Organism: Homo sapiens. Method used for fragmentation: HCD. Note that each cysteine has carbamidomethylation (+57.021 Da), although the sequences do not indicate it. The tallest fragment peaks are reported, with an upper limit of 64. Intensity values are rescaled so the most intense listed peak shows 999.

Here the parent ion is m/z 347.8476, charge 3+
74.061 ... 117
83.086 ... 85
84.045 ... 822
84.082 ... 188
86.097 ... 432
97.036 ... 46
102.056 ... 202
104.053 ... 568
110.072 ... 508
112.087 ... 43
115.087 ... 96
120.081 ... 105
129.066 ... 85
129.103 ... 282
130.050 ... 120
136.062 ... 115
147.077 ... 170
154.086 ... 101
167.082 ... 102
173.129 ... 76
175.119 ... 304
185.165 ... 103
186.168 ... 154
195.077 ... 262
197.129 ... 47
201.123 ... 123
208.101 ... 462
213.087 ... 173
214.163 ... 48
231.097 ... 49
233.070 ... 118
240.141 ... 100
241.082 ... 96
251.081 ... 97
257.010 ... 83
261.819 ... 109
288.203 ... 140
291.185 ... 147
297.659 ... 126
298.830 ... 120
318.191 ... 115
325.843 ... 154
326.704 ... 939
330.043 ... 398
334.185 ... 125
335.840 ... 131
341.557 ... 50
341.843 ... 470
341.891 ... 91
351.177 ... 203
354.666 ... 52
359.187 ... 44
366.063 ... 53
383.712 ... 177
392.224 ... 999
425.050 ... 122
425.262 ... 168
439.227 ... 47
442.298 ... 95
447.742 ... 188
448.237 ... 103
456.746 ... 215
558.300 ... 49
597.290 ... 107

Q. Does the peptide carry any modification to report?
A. None.

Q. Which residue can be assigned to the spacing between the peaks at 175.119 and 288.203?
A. Here the gap is 113.084, a match for leucine or isoleucine (L/I) with its residue mass of 113.084.

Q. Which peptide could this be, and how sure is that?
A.
1. EEMARHLR (99%)

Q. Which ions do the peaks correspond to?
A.
84.045 → imm E-H2O
86.097 → imm L/I
102.056 → a1
104.053 → imm M
110.072 → imm H
112.087 → imm R-NH3
175.119 → y1
231.097 → a2
241.082 → b2-H2O
261.819 → y6³⁺
288.203 → y2
291.185 → y4²⁺
318.191 → y5-NH3²⁺
326.704 → y5²⁺
341.843 → precursor-H2O³⁺
359.187 → MAR internal
383.712 → y6-NH3²⁺
392.224 → y6²⁺
425.262 → y3
447.742 → y7-H2O²⁺
448.237 → y7-NH3²⁺
456.746 → y7²⁺